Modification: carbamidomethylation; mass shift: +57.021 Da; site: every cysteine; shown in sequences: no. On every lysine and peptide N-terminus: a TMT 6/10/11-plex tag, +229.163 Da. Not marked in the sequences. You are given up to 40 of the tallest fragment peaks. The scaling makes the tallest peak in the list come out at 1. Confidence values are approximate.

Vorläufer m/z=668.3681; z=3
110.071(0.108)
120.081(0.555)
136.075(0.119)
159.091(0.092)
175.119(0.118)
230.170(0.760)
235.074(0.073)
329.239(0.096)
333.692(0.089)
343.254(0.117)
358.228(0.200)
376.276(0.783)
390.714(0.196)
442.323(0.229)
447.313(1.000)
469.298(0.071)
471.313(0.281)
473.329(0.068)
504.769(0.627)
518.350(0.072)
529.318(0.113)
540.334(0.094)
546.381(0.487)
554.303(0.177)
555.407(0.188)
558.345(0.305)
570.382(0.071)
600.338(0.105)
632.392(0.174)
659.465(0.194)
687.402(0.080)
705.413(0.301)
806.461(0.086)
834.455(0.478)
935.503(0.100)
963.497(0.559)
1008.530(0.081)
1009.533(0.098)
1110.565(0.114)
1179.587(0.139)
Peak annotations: immonium F at 120.08 | cleaved tag at 230.17 | int. SM[Oxidation] at 235.07 | b1 at 358.23 | y1 at 376.28 | y2 at 447.31 | b2 at 471.31 | b3-18 at 540.33 | y3 at 546.38 | b3 at 558.35 | y4 at 659.47 | b4-18 at 687.40 | b4 at 705.41 | a5 at 806.46 | b5 at 834.46 | a6 at 935.50 | b6 at 963.50 | b7 at 1110.57 | b8-18 at 1179.59
Potential peptides:
#1 QLSFEEFSM[Oxidation]LVAK (confidence 99%)
Modifications: oxidation on M9 | Calculated monoisotopic mass: 2002.0851 Da | Order taken from the database: S8-M9
Probably co-isolated: LGEHNIDVLEGNEQFINAAK (4+, m/z 668.11): y3 at 518.35 | b3 at 529.32 | y4 at 632.39 | b7 at 1008.53

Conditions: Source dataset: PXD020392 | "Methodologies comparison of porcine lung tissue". Sample origin: Sus scrofa domesticus. The sample: material: lung tissue; tmt mix: control and hydrogen sulfide inhalation lung samples; fraction: fraction 4. Proteolytic enzyme: trypsin. Instrument: Orbitrap Fusion Lumos (fragmentation by HCD).